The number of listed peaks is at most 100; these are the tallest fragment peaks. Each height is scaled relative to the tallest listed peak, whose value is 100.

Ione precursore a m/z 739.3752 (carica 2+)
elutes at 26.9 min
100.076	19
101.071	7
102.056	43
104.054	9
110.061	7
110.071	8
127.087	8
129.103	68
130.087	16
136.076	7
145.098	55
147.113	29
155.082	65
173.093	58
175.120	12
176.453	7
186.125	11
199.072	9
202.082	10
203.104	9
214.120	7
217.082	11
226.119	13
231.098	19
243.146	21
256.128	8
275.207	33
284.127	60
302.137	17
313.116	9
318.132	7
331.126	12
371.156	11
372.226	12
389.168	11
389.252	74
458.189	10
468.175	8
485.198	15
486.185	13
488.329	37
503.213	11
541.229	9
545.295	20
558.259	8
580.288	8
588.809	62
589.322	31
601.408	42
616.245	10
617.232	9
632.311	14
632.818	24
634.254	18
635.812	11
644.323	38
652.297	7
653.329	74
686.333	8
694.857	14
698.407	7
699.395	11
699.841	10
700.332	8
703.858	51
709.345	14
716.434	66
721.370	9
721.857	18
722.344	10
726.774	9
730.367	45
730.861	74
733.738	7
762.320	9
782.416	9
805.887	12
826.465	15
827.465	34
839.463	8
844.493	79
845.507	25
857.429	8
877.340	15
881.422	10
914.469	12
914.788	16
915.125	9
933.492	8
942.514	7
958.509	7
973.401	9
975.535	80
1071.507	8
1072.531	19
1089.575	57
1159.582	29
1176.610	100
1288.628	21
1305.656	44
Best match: ATESNMQDLVNKK [0.99]
Precursor mass error: +7.8 ppm | Intensity explained: 76% | Bonds covered: 11 of 12 | Protein: Large ribosomal subunit protein bL9 (rplI, A0A8S0Y1P9) | Position in protein: 39-51 | Taxon: Acididesulfobacillus acetoxydans | Measured neutral mass: 1476.736 Da | Termini: one end was not made by the enzyme | Residues whose order the peaks leave open: L9-V10
What each peak is: 101.071 (Imm-Q); 102.056 (Imm-E); 104.054 (Imm-M); 129.103 (y1-H2O); 130.087 (y1-NH3); 145.098 (a2); 147.113 (y1); 155.082 (b2-H2O); 173.093 (b2); 186.125 (internal-VN-CO); 199.072 (internal-ES-H2O); 202.082 (internal-SN); 203.104 (internal-TE-CO); 214.120 (internal-VN); 217.082 (internal-ES); 231.098 (internal-TE); 243.146 (internal-NK); 275.207 (y2); 284.127 (b3-H2O); 302.137 (b3); 313.116 (internal-ESN-H2O); 318.132 (internal-TES); 331.126 (internal-ESN); 371.156 (b4-H2O); 372.226 (y3-NH3); 389.168 (b4); 389.252 (y3); 485.198 (b5-H2O); 486.185 (b5-NH3); 503.213 (b5); 545.295 (y9++); 588.809 (y10++); 601.408 (y5); 616.245 (b6-H2O); 617.232 (b6-NH3); 634.254 (b6); 644.323 (y11-H2O++); 653.329 (y11++); 694.857 (y12-H2O++); 703.858 (y12++); 716.434 (y6); 730.367 (p-H2O++); 730.861 (p-NH3++); 762.320 (b7); 827.465 (y7-NH3); 844.493 (y7); 877.340 (b8); 958.509 (y8-NH3); 973.401 (b9-NH3); 975.535 (y8); 1089.575 (y9); 1159.582 (y10-NH3); 1176.610 (y10); 1288.628 (y11-NH3); 1305.656 (y11)

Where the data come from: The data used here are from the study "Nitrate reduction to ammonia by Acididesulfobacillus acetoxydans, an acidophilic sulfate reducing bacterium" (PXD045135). The sample was sourced from Acididesulfobacillus acetoxydans. The sample: strain: DSM 29876; material: cells; medium: anoxic basal medium with glycerol and yeast extract; time: mid-exponential phase; treatment: sulfate as electron acceptor (20 mM sulfate). Digestion was done with trypsin. Instrument used: Orbitrap Exploris 480. Fragmentation used: HCD.